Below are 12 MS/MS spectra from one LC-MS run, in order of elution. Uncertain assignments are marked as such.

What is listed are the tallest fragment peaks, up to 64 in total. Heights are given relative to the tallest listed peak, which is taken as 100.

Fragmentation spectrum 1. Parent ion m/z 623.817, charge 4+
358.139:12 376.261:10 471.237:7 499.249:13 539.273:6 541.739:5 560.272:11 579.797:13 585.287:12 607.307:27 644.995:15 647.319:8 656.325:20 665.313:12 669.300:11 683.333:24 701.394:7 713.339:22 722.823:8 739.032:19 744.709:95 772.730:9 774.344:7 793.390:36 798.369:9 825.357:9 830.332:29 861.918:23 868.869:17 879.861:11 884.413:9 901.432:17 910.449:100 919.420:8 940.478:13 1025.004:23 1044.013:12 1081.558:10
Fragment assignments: 376.261 = y3, 539.273 = y9²⁺, 560.272 = b5, 607.307 = y16³⁺, 644.995 = y17³⁺, 656.325 = internal PHGGH(+57.02)L, 683.333 = y18³⁺, 744.709 = y20³⁺, 793.390 = y14²⁺, 861.918 = y15²⁺, 901.432 = y16-H2O²⁺, 910.449 = y16²⁺, 940.478 = y8
Likeliest peptide: IM(+15.99)ALDLPHGGH(+57.02)LSHGYQTDTKK
Posterior probability: 0.25
Alternatives: IM(+15.99)ALDLPHGGHLSH(+57.02)GYQTDTKK (0.10)

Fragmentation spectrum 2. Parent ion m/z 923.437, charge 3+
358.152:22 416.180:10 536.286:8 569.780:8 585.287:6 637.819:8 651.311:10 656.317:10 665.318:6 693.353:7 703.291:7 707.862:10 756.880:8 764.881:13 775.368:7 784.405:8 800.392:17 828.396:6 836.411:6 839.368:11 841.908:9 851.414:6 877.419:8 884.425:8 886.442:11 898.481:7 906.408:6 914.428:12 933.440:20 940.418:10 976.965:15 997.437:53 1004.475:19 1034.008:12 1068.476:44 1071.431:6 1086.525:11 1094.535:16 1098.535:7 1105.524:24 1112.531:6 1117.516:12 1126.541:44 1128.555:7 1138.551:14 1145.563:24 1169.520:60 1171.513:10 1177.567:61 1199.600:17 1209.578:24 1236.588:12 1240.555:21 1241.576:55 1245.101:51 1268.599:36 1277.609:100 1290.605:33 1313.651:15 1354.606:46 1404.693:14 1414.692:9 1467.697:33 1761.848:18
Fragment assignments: 358.152 = internal GHY, 416.180 = b4, 569.780 = b11²⁺, 651.311 = b12²⁺, 665.318 = y5, 703.291 = b7, 707.862 = b13²⁺, 764.881 = b14²⁺, 775.368 = y6-CH4SO, 800.392 = b15²⁺, 839.368 = y6, 841.908 = b16-H2O²⁺, 877.419 = b17-H2O²⁺, 886.442 = b17²⁺, 933.440 = y8-CH4SO, 940.418 = y7, 976.965 = y17²⁺, 997.437 = y8, 1004.475 = y9-CH4SO, 1068.476 = y9, 1094.535 = y20-CH4SO²⁺, 1105.524 = y10-CH4SO, 1126.541 = y20²⁺, 1138.551 = b11, 1169.520 = y10, 1240.555 = y11, 1241.576 = y22²⁺, 1268.599 = y23-NH3²⁺, 1290.605 = y12-CH4SO, 1354.606 = y12, 1414.692 = b13, 1467.697 = y13
Likeliest peptide: SQAETGEIKGHYLNATAGTC(+71.04)EEM(+15.99)IK
Posterior probability: 0.45
Alternatives: SQAETGEIKGHYLNATAGTC(+71.04)EEM(+15.99)LK (0.45)

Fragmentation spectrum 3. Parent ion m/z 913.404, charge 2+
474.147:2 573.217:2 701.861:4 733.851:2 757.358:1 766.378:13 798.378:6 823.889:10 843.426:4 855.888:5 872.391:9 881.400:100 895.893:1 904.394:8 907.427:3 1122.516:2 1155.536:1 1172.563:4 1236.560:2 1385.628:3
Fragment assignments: 474.147 = b4, 573.217 = b5, 733.851 = y11²⁺, 766.378 = y12-CH4SO²⁺, 798.378 = y12²⁺, 823.889 = y13-CH4SO²⁺, 855.888 = y13²⁺, 881.400 = parent-CH4SO²⁺, 904.394 = parent-H2O²⁺, 907.427 = y6-NH3, 1122.516 = y8-NH3, 1236.560 = y9-NH3
Likeliest peptide: DDENVNSQPFM(+15.99)RW(+15.99)R
Posterior probability: 0.30
Alternatives: DDENVNSQP(+15.99)FM(+15.99)RWR (0.05)

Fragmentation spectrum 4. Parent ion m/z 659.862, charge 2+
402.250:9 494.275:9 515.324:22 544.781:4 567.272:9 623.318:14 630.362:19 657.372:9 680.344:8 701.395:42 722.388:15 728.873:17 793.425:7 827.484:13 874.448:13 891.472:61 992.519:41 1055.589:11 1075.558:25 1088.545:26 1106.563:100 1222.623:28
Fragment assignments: 402.250 = y3, 515.324 = y4, 544.781 = y9-H2O²⁺, 630.362 = y5, 701.395 = y6, 874.448 = y7-NH3, 891.472 = y7, 992.519 = y8, 1088.545 = y9-H2O, 1106.563 = y9
Likeliest peptide: VINTW(+3.99)ADIINR
Posterior probability: 0.90
Alternatives: none
Modifications: oxidation to kynurenine on W5
Intensity explained: 67%

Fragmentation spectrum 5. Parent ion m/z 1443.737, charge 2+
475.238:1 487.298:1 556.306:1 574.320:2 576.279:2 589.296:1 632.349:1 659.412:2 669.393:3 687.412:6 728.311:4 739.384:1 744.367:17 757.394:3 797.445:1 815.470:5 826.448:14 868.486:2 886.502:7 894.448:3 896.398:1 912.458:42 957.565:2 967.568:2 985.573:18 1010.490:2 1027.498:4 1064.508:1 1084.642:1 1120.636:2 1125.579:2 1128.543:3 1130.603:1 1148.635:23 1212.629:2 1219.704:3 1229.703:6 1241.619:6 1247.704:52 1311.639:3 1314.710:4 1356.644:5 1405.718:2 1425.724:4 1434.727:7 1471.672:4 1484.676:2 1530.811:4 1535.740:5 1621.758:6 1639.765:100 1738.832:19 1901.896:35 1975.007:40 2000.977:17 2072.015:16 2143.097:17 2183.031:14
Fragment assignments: 556.306 = b6-H2O, 574.320 = b6, 576.279 = y5, 589.296 = internal PATTFA, 659.412 = a7, 669.393 = b7-H2O, 687.412 = b7, 744.367 = y7, 757.394 = b15-NH3²⁺, 797.445 = b8-H2O, 815.470 = b8, 868.486 = b9-H2O, 886.502 = b9, 894.448 = y9-H2O, 912.458 = y9, 967.568 = b10-H2O, 985.573 = b10, 1027.498 = y10, 1120.636 = a11, 1128.543 = y11, 1148.635 = b11, 1219.704 = a12, 1229.703 = b12-H2O, 1241.619 = y12, 1247.704 = b12, 1356.644 = y13, 1434.727 = parent-H2O²⁺, 1471.672 = y14, 1530.811 = b15, 1621.758 = y16-H2O, 1639.765 = y16, 1738.832 = y17, 1901.896 = y18, 1975.007 = b19, 2000.977 = y19, 2143.097 = b21, 2183.031 = y21-NH3
Likeliest peptide: KGSITSIQAVYVPADDLTDPAPATTFAH
Posterior probability: 0.99
Alternatives: none
Modifications: none
Intensity explained: 87%

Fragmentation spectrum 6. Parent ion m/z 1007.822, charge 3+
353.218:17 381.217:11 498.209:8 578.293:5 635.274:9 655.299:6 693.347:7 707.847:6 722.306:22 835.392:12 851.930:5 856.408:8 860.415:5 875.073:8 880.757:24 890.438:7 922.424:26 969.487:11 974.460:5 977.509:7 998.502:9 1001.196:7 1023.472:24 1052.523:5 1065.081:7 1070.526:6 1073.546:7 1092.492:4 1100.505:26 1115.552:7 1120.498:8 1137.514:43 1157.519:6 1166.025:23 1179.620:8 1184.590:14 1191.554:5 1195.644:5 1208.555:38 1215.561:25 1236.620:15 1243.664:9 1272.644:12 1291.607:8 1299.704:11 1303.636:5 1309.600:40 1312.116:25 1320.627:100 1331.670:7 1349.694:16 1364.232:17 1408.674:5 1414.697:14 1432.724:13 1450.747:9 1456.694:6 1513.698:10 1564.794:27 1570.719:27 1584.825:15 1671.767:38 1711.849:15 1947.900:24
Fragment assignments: no assignments
Likeliest peptide: no confident match

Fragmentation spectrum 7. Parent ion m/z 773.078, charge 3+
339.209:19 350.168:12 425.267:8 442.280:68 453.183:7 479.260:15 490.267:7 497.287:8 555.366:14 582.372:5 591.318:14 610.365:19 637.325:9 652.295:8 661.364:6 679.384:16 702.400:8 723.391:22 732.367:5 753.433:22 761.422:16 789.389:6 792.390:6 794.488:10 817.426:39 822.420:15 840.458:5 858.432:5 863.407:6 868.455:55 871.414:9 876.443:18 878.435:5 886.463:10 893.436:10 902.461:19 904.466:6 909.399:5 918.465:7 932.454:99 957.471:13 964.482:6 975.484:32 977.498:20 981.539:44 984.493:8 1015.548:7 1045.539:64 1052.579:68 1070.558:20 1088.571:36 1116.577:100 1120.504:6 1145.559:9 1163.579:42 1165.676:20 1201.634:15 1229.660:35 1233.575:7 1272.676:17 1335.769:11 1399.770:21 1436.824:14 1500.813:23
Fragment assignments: 350.168 = b3, 442.280 = y4, 555.366 = y5, 702.400 = y6, 753.433 = y7-CH4SO, 817.426 = y7, 868.455 = y8-CH4SO, 918.465 = b8, 932.454 = y8, 957.471 = b9-H2O, 975.484 = b9, 981.539 = y9-CH4SO, 1045.539 = y9, 1052.579 = y10-CH4SO, 1070.558 = b10-H2O, 1088.571 = b10, 1116.577 = y10, 1229.660 = y11, 1272.676 = b12, 1335.769 = y13-CH4SO, 1399.770 = y13, 1436.824 = y14-CH4SO, 1500.813 = b14
Likeliest peptide: SVYEPLQTGLIAIDS(+27.99)M(+15.99)IPIGR
Posterior probability: 0.90
Alternatives: none
Modifications: formylation on S15 and oxidation on M16
Intensity explained: 64%

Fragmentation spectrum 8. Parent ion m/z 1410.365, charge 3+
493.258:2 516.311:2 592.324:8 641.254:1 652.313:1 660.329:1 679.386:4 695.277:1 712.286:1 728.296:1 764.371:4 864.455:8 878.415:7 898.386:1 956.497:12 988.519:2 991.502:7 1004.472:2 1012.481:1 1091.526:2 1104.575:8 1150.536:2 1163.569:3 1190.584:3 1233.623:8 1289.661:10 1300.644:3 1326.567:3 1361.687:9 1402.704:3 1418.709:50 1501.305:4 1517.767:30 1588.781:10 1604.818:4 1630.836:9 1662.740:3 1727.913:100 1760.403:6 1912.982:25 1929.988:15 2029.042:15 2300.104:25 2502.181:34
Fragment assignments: 493.258 = y5, 592.324 = y6, 641.254 = b5, 695.277 = b6-NH3, 712.286 = b6, 764.371 = y8, 864.455 = y17²⁺, 878.415 = y9, 898.386 = b7, 956.497 = y18-H2O²⁺, 991.502 = y10, 1104.575 = y11, 1150.536 = b21²⁺, 1233.623 = y12, 1361.687 = y13, 1418.709 = y14, 1517.767 = y15, 1630.836 = y16, 1727.913 = y17, 1912.982 = y18-NH3, 1929.988 = y18, 2029.042 = y19, 2300.104 = b21, 2502.181 = b22
Likeliest peptide: FSNYEAWLSDPTHIGPSAQVVW(+15.99)PIVGQEILNGDVGGGFR
Posterior probability: 0.40
Alternatives: none

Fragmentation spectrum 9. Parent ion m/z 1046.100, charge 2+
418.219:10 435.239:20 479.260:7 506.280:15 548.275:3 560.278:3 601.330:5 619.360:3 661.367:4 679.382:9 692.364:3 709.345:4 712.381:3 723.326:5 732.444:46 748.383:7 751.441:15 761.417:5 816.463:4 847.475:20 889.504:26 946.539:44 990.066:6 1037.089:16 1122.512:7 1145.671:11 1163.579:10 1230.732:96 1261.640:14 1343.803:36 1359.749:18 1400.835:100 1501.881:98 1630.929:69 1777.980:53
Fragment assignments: 418.219 = y3-NH3, 435.239 = y3, 506.280 = y4, 619.360 = y5, 732.444 = y6, 748.383 = b7, 751.441 = y13²⁺, 847.475 = y7, 889.504 = y15²⁺, 946.539 = y8, 1037.089 = parent-H2O²⁺, 1145.671 = b10, 1230.732 = y10, 1343.803 = y11, 1359.749 = b12, 1400.835 = y12, 1501.881 = y13, 1630.929 = y14, 1777.980 = y15
Likeliest peptide: LSIFETGIK(+57.02)VVDLLAPYR
Posterior probability: 0.75
Alternatives: none

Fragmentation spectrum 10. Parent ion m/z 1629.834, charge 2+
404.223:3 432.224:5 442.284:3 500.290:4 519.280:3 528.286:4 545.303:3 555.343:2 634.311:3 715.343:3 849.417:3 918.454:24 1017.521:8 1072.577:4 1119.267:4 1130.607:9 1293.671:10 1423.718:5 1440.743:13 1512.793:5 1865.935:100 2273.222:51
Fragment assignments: 432.224 = b4, 519.280 = y5, 528.286 = b5-NH3, 545.303 = b5, 634.311 = y6, 918.454 = y9, 1017.521 = y10, 1130.607 = y11, 1293.671 = y12, 1423.718 = y13-NH3, 1440.743 = y13, 1865.935 = y17
Likeliest peptide: GFNLILSGEFDSLPEQAFYLVGNIDEATAK
Posterior probability: 0.90
Alternatives: none
Modifications: none
Intensity explained: 69%

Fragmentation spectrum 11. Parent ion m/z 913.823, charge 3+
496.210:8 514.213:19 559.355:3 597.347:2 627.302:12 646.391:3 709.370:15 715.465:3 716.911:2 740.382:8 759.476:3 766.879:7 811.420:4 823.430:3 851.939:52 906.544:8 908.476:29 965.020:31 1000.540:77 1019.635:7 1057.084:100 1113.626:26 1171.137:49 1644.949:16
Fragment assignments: 496.210 = b4-H2O, 514.213 = b4, 559.355 = y5, 627.302 = b5, 709.370 = y12²⁺, 715.465 = y6, 740.382 = b6, 766.879 = y13²⁺, 811.420 = b7, 823.430 = y14²⁺, 851.939 = y15²⁺, 908.476 = y16²⁺, 965.020 = y17²⁺, 1000.540 = y18²⁺, 1057.084 = y19²⁺, 1113.626 = y20²⁺, 1171.137 = y21²⁺
Likeliest peptide: (+27.99)-ELQDIIAILGLDELSEEDRLTVAR
Posterior probability: 0.80
Alternatives: none

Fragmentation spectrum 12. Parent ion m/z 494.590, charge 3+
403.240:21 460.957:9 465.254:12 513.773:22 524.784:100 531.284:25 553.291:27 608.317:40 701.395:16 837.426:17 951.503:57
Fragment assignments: 524.784 = y9²⁺, 531.284 = y4, 553.291 = y10²⁺, 608.317 = y11-H2O²⁺, 701.395 = y6, 837.426 = y7-NH3, 951.503 = y8
Likeliest peptide: TFQGPPH(+15.99)GIQVER
Posterior probability: 0.25
Alternatives: TFQGPP(+15.99)HGIQVER (0.15)

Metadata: The sample comes from Arabidopsis thaliana. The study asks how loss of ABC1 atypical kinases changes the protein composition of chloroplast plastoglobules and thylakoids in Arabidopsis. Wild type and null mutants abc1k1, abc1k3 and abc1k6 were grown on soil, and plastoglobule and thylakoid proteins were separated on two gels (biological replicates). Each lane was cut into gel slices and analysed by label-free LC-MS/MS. Conditions of this sample: strain: Col-0; time: 2.5 weeks growth; medium: soil, 16 hour photoperiod. Digestion enzyme: trypsin. The peptides were measured on Q Exactive.